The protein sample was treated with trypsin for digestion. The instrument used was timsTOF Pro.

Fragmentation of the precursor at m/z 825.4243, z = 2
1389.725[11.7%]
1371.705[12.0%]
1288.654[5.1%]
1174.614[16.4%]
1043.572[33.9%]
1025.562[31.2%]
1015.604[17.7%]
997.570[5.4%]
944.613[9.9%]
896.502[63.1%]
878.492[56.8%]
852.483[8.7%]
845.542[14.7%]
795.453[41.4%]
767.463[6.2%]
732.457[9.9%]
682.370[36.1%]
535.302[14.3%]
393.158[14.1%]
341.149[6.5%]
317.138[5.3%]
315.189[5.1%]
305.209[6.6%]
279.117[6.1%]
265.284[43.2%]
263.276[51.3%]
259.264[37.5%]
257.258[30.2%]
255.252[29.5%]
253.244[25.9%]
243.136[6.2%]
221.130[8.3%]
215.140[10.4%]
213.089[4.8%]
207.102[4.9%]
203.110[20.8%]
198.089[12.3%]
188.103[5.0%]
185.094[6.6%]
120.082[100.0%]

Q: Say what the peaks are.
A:
  120.082 immonium F
  215.140 internal LT
  243.136 y2-H2O
  279.117 internal FM
  393.158 internal FMN
  535.302 b2
  682.370 b3
  767.463 a4
  795.453 b4
  878.492 b5-H2O
  896.502 b5
  1025.562 b6-H2O
  1043.572 b6
  1174.614 b7
  1288.654 b8
  1371.705 b9-H2O

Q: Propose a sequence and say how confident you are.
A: [+304.2071]-TEFLTFMNTEL [0.99]

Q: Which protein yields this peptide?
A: Protein S100 (H671_1g3381, A0A061II04), residues 34 to 44 (not unique: other genes encoding it, 1).

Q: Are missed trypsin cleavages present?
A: Missed cleavages: none.